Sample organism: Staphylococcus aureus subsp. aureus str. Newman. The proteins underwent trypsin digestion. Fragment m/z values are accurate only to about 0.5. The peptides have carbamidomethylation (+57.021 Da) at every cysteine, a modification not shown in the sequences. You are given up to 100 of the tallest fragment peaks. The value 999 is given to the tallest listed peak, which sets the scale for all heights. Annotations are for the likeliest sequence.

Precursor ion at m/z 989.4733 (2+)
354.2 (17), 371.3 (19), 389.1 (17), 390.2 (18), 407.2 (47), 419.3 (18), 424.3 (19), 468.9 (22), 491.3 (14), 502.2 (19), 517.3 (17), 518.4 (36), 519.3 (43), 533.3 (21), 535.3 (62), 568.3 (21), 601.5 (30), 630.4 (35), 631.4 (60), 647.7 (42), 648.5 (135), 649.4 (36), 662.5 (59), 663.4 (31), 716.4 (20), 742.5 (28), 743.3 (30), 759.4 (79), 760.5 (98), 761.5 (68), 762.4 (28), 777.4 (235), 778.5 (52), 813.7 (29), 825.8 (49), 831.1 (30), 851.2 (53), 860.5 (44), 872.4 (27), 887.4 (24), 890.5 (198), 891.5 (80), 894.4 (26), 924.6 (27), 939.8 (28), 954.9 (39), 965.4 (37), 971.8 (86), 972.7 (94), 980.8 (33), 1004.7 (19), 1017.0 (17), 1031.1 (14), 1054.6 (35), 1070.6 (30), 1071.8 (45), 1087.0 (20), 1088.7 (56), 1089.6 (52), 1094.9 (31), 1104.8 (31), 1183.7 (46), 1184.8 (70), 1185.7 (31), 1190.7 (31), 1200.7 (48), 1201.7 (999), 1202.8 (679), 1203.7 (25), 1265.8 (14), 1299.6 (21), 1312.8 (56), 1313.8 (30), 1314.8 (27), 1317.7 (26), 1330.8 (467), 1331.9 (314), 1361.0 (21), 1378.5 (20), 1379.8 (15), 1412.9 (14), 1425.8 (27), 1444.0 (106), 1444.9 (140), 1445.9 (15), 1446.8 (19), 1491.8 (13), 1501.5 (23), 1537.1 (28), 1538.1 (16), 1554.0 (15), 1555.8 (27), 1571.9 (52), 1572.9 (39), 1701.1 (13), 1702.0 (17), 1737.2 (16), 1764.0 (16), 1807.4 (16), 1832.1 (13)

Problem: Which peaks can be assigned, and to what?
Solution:
m/z 419.3: y4+
m/z 533.3: y5+ +N
m/z 662.5: y6+ +E
m/z 761.5: y7+ +V
m/z 890.5: y8+ +E
m/z 1104.8: y10+ +TI
m/z 1201.7: y11+ +P
m/z 601.5: y11++
m/z 1330.8: y12+ +E
m/z 1444.0: y13+ +I
m/z 1571.9: y14+ +Q
m/z 407.2: b3+ +NYE
m/z 535.3: b4+ +Q
m/z 648.5: b5+ +I
m/z 777.4: b6+ +E
m/z 1088.7: b9+ +PTI
m/z 1183.7: y11-H2O+
m/z 1312.8: y12-H2O+
m/z 1425.8: y13-H2O+
m/z 517.3: b4-H2O+
m/z 518.4: b4-NH3+
m/z 630.4: b5-H2O+
m/z 631.4: b5-NH3+
m/z 759.4: b6-H2O+
m/z 760.5: b6-NH3+
m/z 1070.6: b9-H2O+
m/z 1200.7: b10-NH3+
m/z 649.4: b5+ isotope
m/z 663.4: y6+ isotope
m/z 762.4: y7+ isotope
m/z 778.5: b6+ isotope
m/z 891.5: y8+ isotope
m/z 1202.8: y11+ isotope
m/z 1313.8: y12-H2O+ isotope
m/z 1331.9: y12+ isotope
m/z 1572.9: y14+ isotope

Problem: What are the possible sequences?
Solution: NYEQIEPTIEVENGNTK [99%]

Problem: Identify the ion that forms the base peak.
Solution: Identity of m/z 1201.7: y11+ - the last 11 residues (PTIEVENGNTK), charge 1+.